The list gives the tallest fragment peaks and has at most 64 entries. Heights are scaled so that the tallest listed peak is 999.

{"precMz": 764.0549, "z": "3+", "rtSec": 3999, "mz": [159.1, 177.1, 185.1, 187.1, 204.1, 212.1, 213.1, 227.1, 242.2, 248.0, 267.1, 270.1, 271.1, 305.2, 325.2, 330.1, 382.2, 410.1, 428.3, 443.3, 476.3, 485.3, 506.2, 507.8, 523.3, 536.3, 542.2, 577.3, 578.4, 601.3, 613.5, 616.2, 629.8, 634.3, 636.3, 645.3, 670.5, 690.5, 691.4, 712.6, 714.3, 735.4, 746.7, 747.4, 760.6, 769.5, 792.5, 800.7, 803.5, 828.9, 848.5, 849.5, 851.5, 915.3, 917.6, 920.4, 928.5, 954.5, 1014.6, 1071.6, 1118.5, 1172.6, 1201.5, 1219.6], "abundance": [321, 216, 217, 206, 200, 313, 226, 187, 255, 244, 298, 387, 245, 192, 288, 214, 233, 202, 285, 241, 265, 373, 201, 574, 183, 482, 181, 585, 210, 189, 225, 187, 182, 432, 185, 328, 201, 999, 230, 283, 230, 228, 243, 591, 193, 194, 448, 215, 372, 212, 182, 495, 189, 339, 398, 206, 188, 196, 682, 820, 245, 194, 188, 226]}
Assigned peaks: 476.3 -> y4; 577.3 -> y5 +T; 690.5 -> y6 +L; 803.5 -> y7 +I; 917.6 -> y8 +N; 1014.6 -> y9 +P; 507.8 -> y9^2; 1071.6 -> y10 +G; 536.3 -> y10^2; 1172.6 -> y11 +T; 485.3 -> b3 +[Carbamidomethyl]-KIW; 645.3 -> b4 +C[Carbamidomethyl]; 792.5 -> b5 +F; 849.5 -> b6 +G; 1118.5 -> b9 +PDG; 1219.6 -> b10 +T; 928.5 -> b7-H2O; 601.3 -> b10-H2O^2; 629.8 -> b11-H2O^2; 735.4 -> b13-H2O^2; 848.5 -> b15-H2O^2; 159.1 -> W immonium; 578.4 -> y5 13C; 691.4 -> y6 13C
Best hit: [Carbamidomethyl]-KIWC[Carbamidomethyl]FGPDGTGPNILTDITK 0.60; else K[Carbamidomethyl]IWC[Carbamidomethyl]FGPDGTGPNILTDITK 0.10; else none of these 0.30
The site of the modification is ambiguous.

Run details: The sample was sourced from Homo sapiens. The sample: strain: HEK293 Flp-In T-REx; material: whole cell lysate; medium: SILAC DMEM high glucose with 10% dialyzed FBS; time: 72 h after siRNA transfection; silac mix: TRABD siRNA versus non-targeting siRNA. Enzyme used for proteolysis: trypsin. How were the spectra acquired? On Orbitrap Ascend, using HCD. MS2 resolution: low (0.5 m/z tolerance).